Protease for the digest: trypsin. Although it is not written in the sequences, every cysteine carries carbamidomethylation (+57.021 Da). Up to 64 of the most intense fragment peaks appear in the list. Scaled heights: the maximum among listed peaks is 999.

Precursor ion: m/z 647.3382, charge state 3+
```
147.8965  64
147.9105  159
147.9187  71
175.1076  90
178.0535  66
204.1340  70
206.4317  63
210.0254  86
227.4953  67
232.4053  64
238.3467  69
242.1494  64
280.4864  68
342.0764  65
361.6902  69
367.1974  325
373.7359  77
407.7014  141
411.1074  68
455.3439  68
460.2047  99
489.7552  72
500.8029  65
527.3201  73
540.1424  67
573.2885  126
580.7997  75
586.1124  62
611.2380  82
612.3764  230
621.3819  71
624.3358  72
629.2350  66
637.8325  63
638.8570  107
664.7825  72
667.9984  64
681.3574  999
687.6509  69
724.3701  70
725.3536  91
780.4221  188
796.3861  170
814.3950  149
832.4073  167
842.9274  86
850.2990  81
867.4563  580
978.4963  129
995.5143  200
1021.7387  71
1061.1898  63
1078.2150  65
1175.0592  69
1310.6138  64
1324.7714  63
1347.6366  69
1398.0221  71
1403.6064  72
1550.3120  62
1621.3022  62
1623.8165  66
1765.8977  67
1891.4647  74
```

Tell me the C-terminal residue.
K (lysine).

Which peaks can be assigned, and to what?
204.1340 y2 | 367.1974 y3 | 624.3358 y6 | 681.3574 y7 | 780.4221 y8 | 867.4563 y9 | 995.5143 y10 | 460.2047 b4 | 573.2885 b5 | 832.4073 b8 | 978.4963 y10-NH3 | 814.3950 b8-H2O | 175.1076 a2 | 242.1494 int. LQ

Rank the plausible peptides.
TTQELSTALQSVGSAVYGK - very strong

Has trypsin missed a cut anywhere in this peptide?
It has none.